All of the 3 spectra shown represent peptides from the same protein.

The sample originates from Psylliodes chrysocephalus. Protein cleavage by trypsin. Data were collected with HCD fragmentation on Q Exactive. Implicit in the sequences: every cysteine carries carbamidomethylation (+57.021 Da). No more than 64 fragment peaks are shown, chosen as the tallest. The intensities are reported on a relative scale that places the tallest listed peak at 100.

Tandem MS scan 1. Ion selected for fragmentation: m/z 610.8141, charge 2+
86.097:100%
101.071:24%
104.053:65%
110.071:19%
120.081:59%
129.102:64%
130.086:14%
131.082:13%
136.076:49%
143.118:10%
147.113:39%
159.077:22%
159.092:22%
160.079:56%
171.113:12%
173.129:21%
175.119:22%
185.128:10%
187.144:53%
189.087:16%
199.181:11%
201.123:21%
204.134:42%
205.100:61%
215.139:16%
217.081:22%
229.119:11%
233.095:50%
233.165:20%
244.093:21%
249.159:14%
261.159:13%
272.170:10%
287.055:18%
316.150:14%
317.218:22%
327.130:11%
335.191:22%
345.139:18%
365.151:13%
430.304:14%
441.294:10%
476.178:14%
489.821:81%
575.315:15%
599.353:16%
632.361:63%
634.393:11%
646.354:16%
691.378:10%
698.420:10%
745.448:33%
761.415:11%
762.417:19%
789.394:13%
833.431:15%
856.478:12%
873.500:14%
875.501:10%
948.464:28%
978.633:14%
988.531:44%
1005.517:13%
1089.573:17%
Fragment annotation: y1 +K (147.113); y2 +G (204.134); y3 +L (317.218); y4 +L (430.304); y6 +SD (632.361); y7 +I (745.448); y8 +Q (873.500); y9 +D (988.531); y10 +T (1089.573); b2 +MT (233.095); b4 +DQ (476.178); y1-H2O (129.102); y1-NH3 (130.086); y8-NH3 (856.478); a2 (205.100); int. ISD (316.150); int. TDQ-H2O (327.130); int. TDQ (345.139); immonium L/I (86.097); immonium Q (101.071); immonium M (104.053)
Rank 1: MTDQISDLLGK
Conf.: near certain

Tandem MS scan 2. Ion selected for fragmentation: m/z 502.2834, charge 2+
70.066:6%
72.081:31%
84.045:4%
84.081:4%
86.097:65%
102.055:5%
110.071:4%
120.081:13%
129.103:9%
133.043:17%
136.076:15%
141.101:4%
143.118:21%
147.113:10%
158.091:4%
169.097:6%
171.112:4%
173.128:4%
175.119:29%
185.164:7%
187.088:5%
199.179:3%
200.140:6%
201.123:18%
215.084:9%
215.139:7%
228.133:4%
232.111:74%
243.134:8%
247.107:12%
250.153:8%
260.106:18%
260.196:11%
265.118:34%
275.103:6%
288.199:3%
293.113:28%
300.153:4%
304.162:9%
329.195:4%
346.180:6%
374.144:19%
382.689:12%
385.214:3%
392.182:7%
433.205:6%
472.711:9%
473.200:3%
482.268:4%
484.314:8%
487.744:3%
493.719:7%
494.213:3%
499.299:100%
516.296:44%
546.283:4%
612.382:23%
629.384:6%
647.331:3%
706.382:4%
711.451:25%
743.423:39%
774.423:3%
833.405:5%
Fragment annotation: y1 +R (175.119); y2 +L (288.199); y4 +PN (499.299); y4++ (250.153); y5 +I (612.382); y6 +V (711.451); b2 +EY (293.113); b3 +V (392.182); y1-NH3 (158.091); y4-NH3 (482.268); b2-H2O (275.103); a1 (102.055); a2 (265.118); int. NL-CO (200.140); int. NL (228.133); immonium P (70.066); immonium V (72.081); immonium E-H2O (84.045); immonium L/I (86.097); immonium Y (136.076)
Rank 1: EYVIPNLR
Conf.: near certain

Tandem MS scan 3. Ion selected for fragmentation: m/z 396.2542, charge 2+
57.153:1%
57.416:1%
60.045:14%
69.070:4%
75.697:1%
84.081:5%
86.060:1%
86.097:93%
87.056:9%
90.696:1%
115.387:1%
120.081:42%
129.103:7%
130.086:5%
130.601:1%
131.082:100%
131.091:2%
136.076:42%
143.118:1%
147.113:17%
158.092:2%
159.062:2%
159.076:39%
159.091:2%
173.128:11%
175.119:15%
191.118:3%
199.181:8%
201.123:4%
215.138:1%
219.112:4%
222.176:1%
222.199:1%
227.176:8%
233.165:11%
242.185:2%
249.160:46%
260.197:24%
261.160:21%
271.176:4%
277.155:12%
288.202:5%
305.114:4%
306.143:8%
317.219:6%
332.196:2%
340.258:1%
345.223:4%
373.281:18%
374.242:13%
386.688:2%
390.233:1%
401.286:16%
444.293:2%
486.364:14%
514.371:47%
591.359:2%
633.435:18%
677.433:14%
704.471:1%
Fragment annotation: y1 +K (147.113); y2 +L (260.197); y3 +I (373.281); y4 +L (486.364); y5 +F (633.435); y5++ (317.219); y6 +A (704.471); b2 +SA (159.076); b3 +F (306.143); y1-H2O (129.103); y1-NH3 (130.086); y2-H2O (242.185); a1 (60.045); a2 (131.082); int. AF-CO (191.118); int. LI-CO (199.181); int. AF (219.112); int. LI (227.176); int. FL-CO (233.165); int. FL (261.160); int. AFL (332.196); int. LIL (340.258); int. FLI (374.242); immonium K-NH3 (84.081); immonium L/I (86.097); immonium F (120.081)
Rank 1: SAFLILK
Conf.: near certain

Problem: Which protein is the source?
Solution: PROP1-like PPR domain-containing protein (PSYICH_LOCUS3063, A0A9P0CKM2).

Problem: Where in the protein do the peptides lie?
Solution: SAFLILK (331-337), EYVIPNLR (459-466), MTDQISDLLGK (621-631).

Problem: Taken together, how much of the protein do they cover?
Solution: They cover 2% of the protein, 26 of its 1349 residues.